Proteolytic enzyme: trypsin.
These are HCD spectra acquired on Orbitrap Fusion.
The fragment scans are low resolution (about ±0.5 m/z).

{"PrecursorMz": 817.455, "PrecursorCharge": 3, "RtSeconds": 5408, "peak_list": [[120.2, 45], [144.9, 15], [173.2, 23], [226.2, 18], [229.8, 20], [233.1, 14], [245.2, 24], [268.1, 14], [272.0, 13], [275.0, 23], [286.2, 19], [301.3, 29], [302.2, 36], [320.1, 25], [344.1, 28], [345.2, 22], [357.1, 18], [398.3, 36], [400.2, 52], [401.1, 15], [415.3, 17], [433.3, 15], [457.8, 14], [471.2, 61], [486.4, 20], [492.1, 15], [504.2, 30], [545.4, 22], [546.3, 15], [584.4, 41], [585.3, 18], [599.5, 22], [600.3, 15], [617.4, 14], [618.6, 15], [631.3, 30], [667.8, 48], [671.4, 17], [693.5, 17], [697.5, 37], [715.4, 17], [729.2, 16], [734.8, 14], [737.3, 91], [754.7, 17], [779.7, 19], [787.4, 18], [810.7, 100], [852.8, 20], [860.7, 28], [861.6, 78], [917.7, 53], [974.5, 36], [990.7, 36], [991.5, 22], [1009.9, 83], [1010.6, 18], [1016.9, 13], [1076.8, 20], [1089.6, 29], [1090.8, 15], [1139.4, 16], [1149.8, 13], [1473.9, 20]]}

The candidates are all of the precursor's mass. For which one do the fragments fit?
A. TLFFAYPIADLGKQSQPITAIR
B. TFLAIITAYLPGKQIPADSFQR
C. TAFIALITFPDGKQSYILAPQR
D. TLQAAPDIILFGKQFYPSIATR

Candidate C: TAFIALITFPDGKQSYILAPQR. Count the b and y ions that match: 4 for A, 5 for B, 18 for C and 2 for D.

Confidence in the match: 0.99
Fragment annotation:
120.2  Imm-F
173.2  b2
286.2  y2-NH3
302.2  b3-H2O
320.1  b3
400.2  y3
401.1  y3 M+1
433.3  b4
471.2  y4
504.2  b5
584.4  y5
585.3  y5 M+1
617.4  b6
631.3  y11²⁺
697.5  y6
737.3  y13²⁺
810.7  y14²⁺
917.7  y16²⁺
974.5  y17²⁺
990.7  b18²⁺
1009.9  y18²⁺